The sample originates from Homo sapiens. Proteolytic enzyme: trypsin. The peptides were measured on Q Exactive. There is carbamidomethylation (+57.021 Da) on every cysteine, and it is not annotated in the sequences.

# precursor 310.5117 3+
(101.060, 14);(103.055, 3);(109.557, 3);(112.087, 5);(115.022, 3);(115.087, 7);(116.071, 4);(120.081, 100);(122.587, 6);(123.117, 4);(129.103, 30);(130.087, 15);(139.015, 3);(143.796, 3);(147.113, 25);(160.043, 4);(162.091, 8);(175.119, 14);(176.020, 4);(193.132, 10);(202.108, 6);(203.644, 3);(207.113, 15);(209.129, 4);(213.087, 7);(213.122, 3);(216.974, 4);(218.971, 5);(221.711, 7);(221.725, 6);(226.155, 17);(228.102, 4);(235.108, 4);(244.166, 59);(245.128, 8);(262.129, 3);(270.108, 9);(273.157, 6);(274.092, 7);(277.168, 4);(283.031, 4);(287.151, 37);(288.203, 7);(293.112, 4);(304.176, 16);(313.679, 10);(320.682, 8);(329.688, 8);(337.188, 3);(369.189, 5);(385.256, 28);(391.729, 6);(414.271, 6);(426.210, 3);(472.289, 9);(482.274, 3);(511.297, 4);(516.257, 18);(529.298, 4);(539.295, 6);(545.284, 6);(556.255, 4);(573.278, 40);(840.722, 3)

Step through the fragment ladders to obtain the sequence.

Converting the precursor at m/z 310.5117 (3+) to neutral mass gives 928.513 Da.

We read the y series from the C-terminus, starting from water plus a proton (19.018):
y1 147.113: +128.095 = K
y2 244.166: +97.053 = P
y4 414.271: +170.105 = maybe A + V, or G + L/I; order not shown
y5 529.298: +115.027 = D
From: last y ion; to: whole peptide (MH+); difference: 400.22 = a gap of unknown composition

In the b series, reading runs from the N-terminus and begins at a proton (1.007):
b2 304.176: +303.169 = maybe F + R; order not shown
b4 516.257: +212.081 = maybe D + P; order not shown
b5 573.278: +57.021 = G
End of the b ladder to MH+ - H2O: 338.23 = a gap of unknown composition

From b 304.176, y 529.298 and the neutral mass: 97.05 = P
From b 573.278, y 244.166 and the neutral mass: 113.08 = L/I

The steps fix [gap 303.169]PDGLPK, where a mass stands for residues that they leave open. L = Leu or Ile.

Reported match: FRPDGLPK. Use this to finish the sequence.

FR accounts for the 303.169 gap (calc. 303.170).
The whole peptide comes to 928.513 Da, against 928.513 measured.

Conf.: confident
Assigned peaks: [(147.11, "y(1)"), (244.17, "y(2)"), (122.59, "y(2) 2+"), (414.27, "y(4)"), (529.30, "y(5)"), (313.68, "y(6) 2+"), (391.73, "y(7) 2+"), (304.18, "b(2)"), (516.26, "b(4)"), (573.28, "b(5)"), (129.10, "y(1)-H2O"), (130.09, "y(1)-NH3"), (226.16, "y(2)-H2O"), (287.15, "b(2)-NH3"), (556.26, "b(5)-NH3"), (545.28, "a(5)"), (213.09, "int. PD"), (270.11, "int. PDG"), (369.19, "int. RPD"), (426.21, "int. RPDG"), (112.09, "immonium R-NH3"), (120.08, "immonium F")]